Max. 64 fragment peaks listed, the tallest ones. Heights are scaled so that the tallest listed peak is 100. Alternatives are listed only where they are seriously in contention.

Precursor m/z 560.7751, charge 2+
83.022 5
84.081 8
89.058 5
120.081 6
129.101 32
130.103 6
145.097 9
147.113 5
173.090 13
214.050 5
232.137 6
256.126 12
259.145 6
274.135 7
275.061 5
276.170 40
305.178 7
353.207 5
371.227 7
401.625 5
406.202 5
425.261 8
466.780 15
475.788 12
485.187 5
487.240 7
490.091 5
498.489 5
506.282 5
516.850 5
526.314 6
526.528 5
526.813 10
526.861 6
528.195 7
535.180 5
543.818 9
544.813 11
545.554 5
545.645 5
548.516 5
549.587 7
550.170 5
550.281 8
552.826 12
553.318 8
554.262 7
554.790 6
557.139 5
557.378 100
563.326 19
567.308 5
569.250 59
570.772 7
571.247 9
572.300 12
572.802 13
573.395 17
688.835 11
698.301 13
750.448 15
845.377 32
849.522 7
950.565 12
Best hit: FKFEYSSGR
Confidence: very high, 99%
Other candidates: n/a
Modified residues: none; Elemental formula: C52H73N13O15; Cleavages seen: 5 of 8; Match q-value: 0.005
Peak labels: 84.08 is imm(K-NH3), 120.08 is imm(F), 232.14 is y2, 259.15 is b2-NH3, 276.17 is b2, 406.20 is y4, 487.24 is y8++, 698.30 is y6, 845.38 is y7

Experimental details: The proteins had been digested by trypsin. Frag. method: CID.